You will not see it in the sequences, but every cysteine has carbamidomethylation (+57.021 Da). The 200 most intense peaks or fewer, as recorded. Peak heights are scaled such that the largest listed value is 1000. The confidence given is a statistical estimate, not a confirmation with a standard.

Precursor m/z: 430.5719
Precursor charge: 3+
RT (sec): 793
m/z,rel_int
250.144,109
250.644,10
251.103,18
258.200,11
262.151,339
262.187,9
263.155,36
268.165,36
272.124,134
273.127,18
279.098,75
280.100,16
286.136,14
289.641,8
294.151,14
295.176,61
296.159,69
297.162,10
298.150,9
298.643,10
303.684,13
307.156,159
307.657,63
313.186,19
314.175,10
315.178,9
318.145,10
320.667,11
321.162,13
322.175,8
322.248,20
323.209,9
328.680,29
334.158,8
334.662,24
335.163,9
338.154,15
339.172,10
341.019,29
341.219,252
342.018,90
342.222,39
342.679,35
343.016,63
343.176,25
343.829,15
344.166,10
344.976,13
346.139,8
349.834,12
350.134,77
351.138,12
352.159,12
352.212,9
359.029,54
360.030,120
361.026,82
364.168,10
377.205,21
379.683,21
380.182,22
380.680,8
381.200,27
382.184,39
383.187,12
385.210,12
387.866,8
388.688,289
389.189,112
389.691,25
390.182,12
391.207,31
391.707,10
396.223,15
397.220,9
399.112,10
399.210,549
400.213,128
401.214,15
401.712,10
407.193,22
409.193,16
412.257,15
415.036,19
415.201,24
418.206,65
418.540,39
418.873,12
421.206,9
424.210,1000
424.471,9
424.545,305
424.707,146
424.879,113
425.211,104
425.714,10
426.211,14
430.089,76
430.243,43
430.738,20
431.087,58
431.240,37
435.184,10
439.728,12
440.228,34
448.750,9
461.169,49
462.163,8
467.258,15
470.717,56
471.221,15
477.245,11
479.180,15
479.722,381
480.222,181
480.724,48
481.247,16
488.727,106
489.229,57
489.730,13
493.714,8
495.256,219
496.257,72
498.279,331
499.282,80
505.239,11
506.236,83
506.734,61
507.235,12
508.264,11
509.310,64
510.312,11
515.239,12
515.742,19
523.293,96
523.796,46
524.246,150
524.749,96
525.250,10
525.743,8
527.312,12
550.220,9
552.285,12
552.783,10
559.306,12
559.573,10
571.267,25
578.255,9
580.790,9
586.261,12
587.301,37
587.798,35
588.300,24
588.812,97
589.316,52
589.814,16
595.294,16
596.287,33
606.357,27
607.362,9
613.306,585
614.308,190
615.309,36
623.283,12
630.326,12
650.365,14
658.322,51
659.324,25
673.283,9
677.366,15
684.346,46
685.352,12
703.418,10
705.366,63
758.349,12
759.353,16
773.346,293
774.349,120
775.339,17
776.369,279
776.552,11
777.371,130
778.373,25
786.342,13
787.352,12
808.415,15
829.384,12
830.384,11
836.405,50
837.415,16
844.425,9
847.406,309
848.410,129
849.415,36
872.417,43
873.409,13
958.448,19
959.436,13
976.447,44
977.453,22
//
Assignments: 341.219: y3, 588.812: y11²⁺, 523.293: y10²⁺, 509.310: y5, 295.176: y6-NH3²⁺, 589.316: y11²⁺ 13C, 684.346: b6, 523.796: y10²⁺ 13C, 342.222: y3 13C, 587.301: b5, 342.679: b6²⁺, 391.207: b7²⁺, 606.357: y6, 588.300: b5 13C, 589.814: y11²⁺ 13C2, 412.257: y4, 294.151: b5²⁺, 303.684: y6²⁺, 439.728: b8²⁺, 559.306: a5, 685.352: b6 13C, 510.312: y5 13C, 391.707: b7²⁺ 13C, 703.418: y7, 323.209: y3-H2O, 352.212: y7²⁺, 607.362: y6 13C
Sequences that fit:
- LMGREPPPAPPK 90%
Formula: C58H96N16O15S
Calculated monoisotopic mass: 1288.6962 Da
Precursor error: -1.8 ppm
Backbone bonds with an ion: 7 of 11
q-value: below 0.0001
Species: Myxococcus xanthus
Observed mass: 1288.694 Da
Residues the ladder does not order: G3-E5, P10-K12
Likely co-fragmented peptide: QLAEAYDVHSR (3+, m/z 430.21): 262.151: y2, 313.186: b3, 399.210: y3, 498.279: y4, 613.306: y5, 776.369: y6, 847.406: y7, 976.447: y8

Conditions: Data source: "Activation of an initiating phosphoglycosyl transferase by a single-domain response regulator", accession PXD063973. Source organism: Myxococcus xanthus DK 1622. Conditions of this sample: strain: DK1622 background; material: cells. Proteins were proteolysed with trypsin. Data were collected with HCD fragmentation on Orbitrap Exploris 480.